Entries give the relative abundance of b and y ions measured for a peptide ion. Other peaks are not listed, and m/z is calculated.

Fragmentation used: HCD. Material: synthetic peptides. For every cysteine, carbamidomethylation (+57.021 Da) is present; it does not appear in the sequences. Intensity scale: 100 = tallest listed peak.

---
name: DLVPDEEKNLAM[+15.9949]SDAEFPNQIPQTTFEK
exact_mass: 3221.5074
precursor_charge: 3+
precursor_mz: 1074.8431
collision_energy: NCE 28
productMz: [147.113, 229.118, 276.155, 328.187, 377.193, 423.224, 425.719, 524.271, 540.266, 625.319, 651.838, 686.327, 725.372, 753.378, 850.430, 926.442, 926.447, 963.515, 1040.490, 1091.573, 1153.573, 1205.616, 1224.611, 1235.576, 1302.669, 1448.171, 1449.737, 1573.705, 1578.780, 1773.785]
RelativeIntensity: [3, 40, 3, 7, 1, 5, 1, 6, 1, 7, 10, 2, 7, 2, 100, 2, 2, 10, 1, 3, 3, 4, 1, 1, 31, 2, 6, 1, 1, 1]
ion: ["y1", "b2", "y2", "b3", "y6^2", "y3", "y7^2", "y4", "b5", "y5", "y11^2", "b12^2", "y12^2", "y6", "y7", "y16^2", "b8", "y8", "b9", "y9", "b10", "y10", "b11", "b22^2", "y11", "y25^2", "y12", "b14", "y13", "b16"]

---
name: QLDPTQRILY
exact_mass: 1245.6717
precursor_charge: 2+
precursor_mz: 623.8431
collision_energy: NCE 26
productMz: [182.081, 242.150, 295.165, 357.177, 397.232, 408.249, 420.222, 445.758, 476.764, 503.272, 533.306, 555.277, 559.814, 564.350, 683.336, 692.409, 793.457, 839.437, 890.509, 952.521, 1005.536, 1065.605, 1118.620]
RelativeIntensity: [28, 32, 25, 25, 1, 1, 4, 51, 26, 9, 29, 1, 1, 12, 1, 10, 8, 2, 100, 11, 63, 4, 5]
ion: ["y1", "b2", "y2", "b3", "y6^2", "y3", "b7^2", "y7^2", "b8^2", "y8^2", "b9^2", "b5", "y9^2", "y4", "b6", "y5", "y6", "b7", "y7", "b8", "y8", "b9", "y9"]

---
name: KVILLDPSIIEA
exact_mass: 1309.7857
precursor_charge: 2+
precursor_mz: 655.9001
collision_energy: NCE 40
productMz: [219.098, 228.171, 332.182, 341.255, 454.339, 567.423, 682.450, 866.535, 979.619, 1092.703]
RelativeIntensity: [26, 14, 10, 39, 40, 50, 100, 73, 74, 11]
ion: ["y2", "b2", "y3", "b3", "b4", "b5", "b6", "b8", "b9", "b10"]

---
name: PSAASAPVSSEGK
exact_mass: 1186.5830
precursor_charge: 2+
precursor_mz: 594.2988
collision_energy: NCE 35
productMz: [147.113, 185.092, 204.134, 256.129, 327.166, 414.198, 420.209, 485.235, 507.241, 703.362, 774.399, 861.431, 932.468, 1003.505, 1090.537]
RelativeIntensity: [12, 34, 12, 39, 30, 8, 12, 7, 20, 100, 30, 39, 26, 28, 31]
ion: ["y1", "b2", "y2", "b3", "b4", "b5", "y4", "b6", "y5", "y7", "y8", "y9", "y10", "y11", "y12"]

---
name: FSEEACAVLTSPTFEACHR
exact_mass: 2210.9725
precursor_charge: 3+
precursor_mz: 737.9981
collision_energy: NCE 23
productMz: [175.119, 235.108, 272.126, 312.178, 336.648, 364.150, 410.182, 472.209, 493.193, 509.232, 543.246, 552.748, 564.230, 603.272, 659.814, 672.288, 709.348, 724.261, 744.867, 795.298, 819.357, 824.882, 860.401, 894.366, 924.922, 989.443, 1007.450, 1017.457, 1032.959, 1104.489, 1205.537, 1318.621]
RelativeIntensity: [5, 36, 1, 2, 1, 13, 2, 2, 27, 33, 7, 30, 19, 40, 74, 9, 55, 8, 62, 10, 6, 100, 80, 16, 46, 62, 9, 40, 28, 17, 15, 5]
ion: ["y1", "b2", "y4^2", "y2", "y5^2", "b3", "y6^2", "y3", "b4", "y8^2", "y4", "y9^2", "b5", "y10^2", "y11^2", "y5", "y12^2", "b6", "y13^2", "b7", "y6", "y14^2", "y15^2", "b8", "y16^2", "y17^2", "b9", "y8", "y18^2", "y9", "y10", "y11"]

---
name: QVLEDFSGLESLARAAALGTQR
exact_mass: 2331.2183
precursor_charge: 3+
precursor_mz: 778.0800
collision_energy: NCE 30
productMz: [175.119, 228.134, 341.218, 461.247, 470.261, 472.275, 507.794, 564.336, 574.331, 607.852, 645.368, 672.373, 728.915, 757.426, 787.442, 800.942, 874.476, 931.990, 996.511, 1053.053, 1102.587]
RelativeIntensity: [8, 29, 12, 5, 3, 3, 3, 2, 2, 13, 12, 12, 7, 37, 5, 60, 53, 70, 65, 100, 5]
ion: ["y1", "b2", "b3", "y4", "b4", "y9^2", "y10^2", "y11^2", "y5", "y12^2", "y6", "y13^2", "y14^2", "y15^2", "y8", "y16^2", "y17^2", "y18^2", "y19^2", "y20^2", "y21^2"]

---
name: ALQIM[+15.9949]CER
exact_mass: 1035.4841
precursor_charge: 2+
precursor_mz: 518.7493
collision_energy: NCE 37
productMz: [175.119, 185.128, 304.162, 306.117, 313.187, 362.659, 426.271, 426.689, 464.192, 483.231, 611.228, 724.312, 852.370, 862.380, 965.454]
RelativeIntensity: [66, 80, 23, 16, 42, 5, 2, 2, 94, 2, 100, 99, 62, 1, 2]
ion: ["y1", "b2", "y2", "y4^2", "b3", "y5^2", "b4", "y6^2", "y3", "y7^2", "y4", "y5", "y6", "b7", "y7"]

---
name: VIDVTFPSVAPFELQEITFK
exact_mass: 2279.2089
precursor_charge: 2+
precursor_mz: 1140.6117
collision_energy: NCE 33
productMz: [147.113, 213.160, 294.181, 328.187, 395.229, 427.255, 508.313, 528.303, 637.356, 675.371, 765.414, 803.430, 878.498, 1007.541, 1251.662, 1322.699, 1421.767, 1508.800, 1605.852, 1752.921]
RelativeIntensity: [8, 27, 10, 100, 15, 12, 9, 23, 11, 14, 17, 4, 14, 8, 56, 35, 5, 12, 78, 8]
ion: ["y1", "b2", "y2", "b3", "y3", "b4", "y4", "b5", "y5", "b6", "y6", "y14^2", "y7", "y8", "y10", "y11", "y12", "y13", "y14", "y15"]

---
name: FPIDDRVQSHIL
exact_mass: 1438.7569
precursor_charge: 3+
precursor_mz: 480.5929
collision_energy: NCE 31
productMz: [132.102, 245.128, 245.186, 484.270, 541.783, 598.325, 646.852]
RelativeIntensity: [100, 20, 34, 27, 56, 45, 23]
ion: ["y1", "b2", "y2", "y8^2", "y9^2", "y10^2", "y11^2"]

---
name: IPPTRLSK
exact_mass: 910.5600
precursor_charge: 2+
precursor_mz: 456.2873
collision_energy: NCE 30
productMz: [147.113, 211.144, 234.145, 351.219, 399.745, 503.330, 565.346, 604.378, 678.430, 701.430, 765.462, 798.483]
RelativeIntensity: [1, 10, 1, 10, 100, 1, 1, 2, 1, 70, 1, 9]
ion: ["y1", "b2", "y2", "y6^2", "y7^2", "y4", "b5", "y5", "b6", "y6", "b7", "y7"]

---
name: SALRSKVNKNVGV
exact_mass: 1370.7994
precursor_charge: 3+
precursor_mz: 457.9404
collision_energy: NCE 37
productMz: [118.086, 159.076, 175.108, 214.634, 272.160, 274.176, 322.198, 365.216, 371.732, 388.219, 428.262, 428.754, 429.264, 472.780, 492.801, 515.294, 516.314, 549.823, 550.830, 599.357, 607.372, 627.867, 630.357, 642.891, 643.389, 729.425, 742.457, 856.500, 984.595]
RelativeIntensity: [100, 62, 98, 3, 6, 7, 6, 3, 40, 3, 40, 9, 14, 3, 64, 14, 20, 62, 11, 33, 27, 31, 24, 13, 99, 6, 19, 26, 9]
ion: ["y1", "b2", "y2", "b4^2", "b3", "y3", "b6^2", "y7^2", "b7^2", "y4", "b4", "b8^2", "y8^2", "y9^2", "b9^2", "b5", "y5", "b10^2", "y10^2", "b11^2", "y11^2", "b12^2", "y6", "y12^2", "b6", "y7", "b7", "b8", "b9"]

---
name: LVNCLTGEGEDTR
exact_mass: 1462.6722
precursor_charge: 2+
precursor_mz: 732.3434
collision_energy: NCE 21
productMz: [175.119, 213.160, 276.167, 327.203, 391.194, 487.233, 520.236, 569.246, 577.258, 600.317, 626.267, 675.801, 701.365, 706.300, 758.387, 763.322, 864.369, 887.429, 944.451, 977.453, 1073.493, 1137.484, 1188.520, 1251.527, 1289.568, 1350.595]
RelativeIntensity: [3, 22, 23, 17, 7, 14, 4, 4, 32, 22, 100, 9, 18, 11, 4, 59, 68, 9, 1, 22, 3, 16, 7, 24, 1, 1]
ion: ["y1", "b2", "y2", "b3", "y3", "b4", "y4", "y10^2", "y5", "b5", "y11^2", "y12^2", "b6", "y6", "b7", "y7", "y8", "b8", "b9", "y9", "b10", "y10", "b11", "y11", "b12", "y12"]